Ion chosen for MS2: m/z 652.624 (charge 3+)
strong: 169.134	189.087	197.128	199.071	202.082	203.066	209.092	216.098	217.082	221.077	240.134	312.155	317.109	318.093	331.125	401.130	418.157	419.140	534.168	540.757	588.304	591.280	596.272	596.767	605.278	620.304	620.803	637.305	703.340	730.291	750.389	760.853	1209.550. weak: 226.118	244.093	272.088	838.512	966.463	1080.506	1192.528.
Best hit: NKEQHLSENEPVDTNSD
How sure: 99%
Competing matches: none in contention
PTMs: none
Elemental formula: C78H122N24O35
Calculated monoisotopic mass: 1954.8504 Da
Explained intensity: 84%
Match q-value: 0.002
Protein: Nibrin (NBN, O60934)
Location: 503-519
Species: Homo sapiens
Precursor neutral mass: 1954.850 Da
Termini: one end was not made by the enzyme
Residues whose order the peaks leave open: N1-H5, S7-E8, P11-V12, T14-N15, S16-D17
Ions assigned: 221.077 is y2+ +SD | 637.305 is b5+ | 750.389 is b6+ +L | 966.463 is b8+ +SE | 1080.506 is b9+ +N | 540.757 is b9++ | 1209.550 is b10+ +E | 605.278 is b10++ | 703.340 is b12++ +PV | 760.853 is b13++ +D | 203.066 is y2-H2O+ | 317.109 is y3-H2O+ | 318.093 is y3-NH3+ | 418.157 is y4-H2O+ | 419.140 is y4-NH3+ | 534.168 is y5-NH3+ | 730.291 is y7-NH3+ | 226.118 is b2-NH3+ | 1192.528 is b10-NH3+ | 596.272 is b10-H2O++ | 596.767 is b10-NH3++ | 169.134 is PV-CO internal | 189.087 is SE-CO internal | 197.128 is PV internal | 199.071 is SE-H2O internal | 202.082 is NS internal | 216.098 is TN internal | 217.082 is SE internal | 244.093 is EN internal | 312.155 is PVD internal | 331.125 is SEN internal

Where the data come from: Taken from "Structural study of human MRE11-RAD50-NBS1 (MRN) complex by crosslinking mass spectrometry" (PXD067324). The sample material stems from Homo sapiens. Sample conditions: material: purified recombinant MRN complex with ATM and DNA; strain: Expi293F (expression host); treatment: BS3 crosslinking with 80 bp dsDNA, ATP and ATM; extract: in-gel trypsin digest. The proteins underwent trypsin digestion. Source instrument: Orbitrap Exploris 480. Processing: isotope clusters collapsed and converted to charge 1; other peaks left as measured.